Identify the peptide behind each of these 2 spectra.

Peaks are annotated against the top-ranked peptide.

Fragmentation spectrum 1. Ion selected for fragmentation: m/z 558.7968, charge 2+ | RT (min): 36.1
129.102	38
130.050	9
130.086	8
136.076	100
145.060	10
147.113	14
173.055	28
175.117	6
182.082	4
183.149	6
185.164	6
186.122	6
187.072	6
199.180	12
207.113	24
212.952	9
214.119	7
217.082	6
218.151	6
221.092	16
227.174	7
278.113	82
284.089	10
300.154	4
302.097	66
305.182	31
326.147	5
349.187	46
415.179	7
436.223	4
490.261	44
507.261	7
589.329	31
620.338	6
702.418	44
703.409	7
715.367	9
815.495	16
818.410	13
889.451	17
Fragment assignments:
- y1 +K, 147.113
- y2 +A, 218.151
- y3 +S, 305.182
- y5 +GQ, 490.261
- y6 +V, 589.329
- y7 +L, 702.418
- y8 +I, 815.495
- b2 +DG, 173.055
- b3 +E, 302.097
- b4 +I, 415.179
- y1-18, 129.102
- y1-17, 130.086
- b3-18, 284.089
- a2, 145.060
- internal GE, 187.072
- internal IL-28, 199.180
- internal IL, 227.174
- internal GEI, 300.154
First choice: DGEILVGQSAK [almost certain, 99%]
Error: -2.9 ppm; Order not shown by the fragments: D1-G2, G7-Q8

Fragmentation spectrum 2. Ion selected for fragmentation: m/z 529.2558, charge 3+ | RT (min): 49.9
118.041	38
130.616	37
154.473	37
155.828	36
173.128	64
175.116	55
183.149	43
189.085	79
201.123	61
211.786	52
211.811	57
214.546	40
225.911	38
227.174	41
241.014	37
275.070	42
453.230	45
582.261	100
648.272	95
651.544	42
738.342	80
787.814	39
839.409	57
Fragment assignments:
- y1 +R, 175.116
- y3 +MF, 453.230
- y4 +E, 582.261
- y6 +GV, 738.342
- y7 +T, 839.409
- b6, 648.272
- a2, 189.085
First choice: DTQTTTVTGVEMFR [highly likely, 90%]
Error: +0.1 ppm; Order not shown by the fragments: D1-T6, G9-V10, M12-F13

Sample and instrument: The study compares protein extraction methods for metaproteomics of reclaimed water biofilms. Six methods (B-PER, RIPA, PreOmics, SDS, AllPrep, Urea) were tested on a mixed culture of four bacteria, and the best four were then applied to non-chlorinated and chlorinated treated wastewater effluent biofilms. The peptides come from proteins digested with trypsin. Data acquired on Q Exactive HF.